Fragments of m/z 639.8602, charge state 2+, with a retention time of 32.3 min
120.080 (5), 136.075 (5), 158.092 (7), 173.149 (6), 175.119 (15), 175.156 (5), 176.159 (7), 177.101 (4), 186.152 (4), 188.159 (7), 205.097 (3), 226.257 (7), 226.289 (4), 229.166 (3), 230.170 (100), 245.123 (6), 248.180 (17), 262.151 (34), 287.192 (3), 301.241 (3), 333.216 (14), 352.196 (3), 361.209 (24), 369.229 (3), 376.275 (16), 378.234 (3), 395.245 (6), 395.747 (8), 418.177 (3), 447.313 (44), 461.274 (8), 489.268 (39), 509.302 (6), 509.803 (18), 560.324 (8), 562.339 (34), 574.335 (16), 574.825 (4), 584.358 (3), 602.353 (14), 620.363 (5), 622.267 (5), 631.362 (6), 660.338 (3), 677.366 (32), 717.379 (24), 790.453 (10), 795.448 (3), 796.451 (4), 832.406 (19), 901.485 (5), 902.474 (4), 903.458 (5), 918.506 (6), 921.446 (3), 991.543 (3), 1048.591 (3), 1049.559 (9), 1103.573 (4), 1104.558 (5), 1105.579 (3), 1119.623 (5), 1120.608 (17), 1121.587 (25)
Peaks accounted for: 376.275 is y1+ +K(tmt); 447.313 is y2+ +A; 562.339 is y3+ +D; 677.366 is y4+ +N(deam); 790.453 is y5+ +I; 918.506 is y6+ +Q; 361.209 is b1+ +(tmt)-M; 489.268 is b2+ +Q; 602.353 is b3+ +I; 717.379 is b4+ +N(deam); 832.406 is b5+ +D; 660.338 is y4-NH3+; 901.485 is y6-NH3+; 333.216 is a1+; 461.274 is a2+; 230.170 is tag ion
Interpretation: (tmt)-MQIN(deam)DAK(tmt)
P(correct): 99%
Runners-up: none close
Elemental formula: C49[13C]8H97N11[15N]2O17S; Error: +0.3 ppm; Measured neutral mass: 1277.706 Da

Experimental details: Sample: Homo sapiens. Conditions of this sample: strain: SaOS-2; material: osteosarcoma cells; tmt mix: MST4 overexpression and empty vector control, three replicates each. Proteins were digested with trypsin. Spectra from Orbitrap Fusion, fragmentation method HCD.